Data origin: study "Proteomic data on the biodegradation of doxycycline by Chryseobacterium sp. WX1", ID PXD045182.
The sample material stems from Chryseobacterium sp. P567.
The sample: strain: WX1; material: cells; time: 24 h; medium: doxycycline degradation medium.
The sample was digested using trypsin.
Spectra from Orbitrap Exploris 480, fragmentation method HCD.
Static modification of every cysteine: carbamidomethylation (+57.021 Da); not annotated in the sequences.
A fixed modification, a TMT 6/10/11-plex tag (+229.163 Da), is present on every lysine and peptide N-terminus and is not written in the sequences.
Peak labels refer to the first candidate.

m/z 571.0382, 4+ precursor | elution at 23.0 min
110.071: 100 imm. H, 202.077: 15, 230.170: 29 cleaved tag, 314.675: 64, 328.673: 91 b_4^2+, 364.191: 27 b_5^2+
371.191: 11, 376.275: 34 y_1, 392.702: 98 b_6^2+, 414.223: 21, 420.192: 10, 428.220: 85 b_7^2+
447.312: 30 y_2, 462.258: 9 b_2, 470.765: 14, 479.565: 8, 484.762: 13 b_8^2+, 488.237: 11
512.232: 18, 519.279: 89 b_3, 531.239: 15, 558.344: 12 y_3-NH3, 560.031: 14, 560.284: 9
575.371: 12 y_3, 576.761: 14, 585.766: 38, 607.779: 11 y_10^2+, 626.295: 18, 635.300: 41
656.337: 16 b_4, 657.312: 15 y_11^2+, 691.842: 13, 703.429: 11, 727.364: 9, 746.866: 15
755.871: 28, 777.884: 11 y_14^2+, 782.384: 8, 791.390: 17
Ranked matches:
1) TMGHAGAIVGGAEDTAQAK with a calcium ion in place of two protons (+37.947 Da) (unlocalised) (very likely)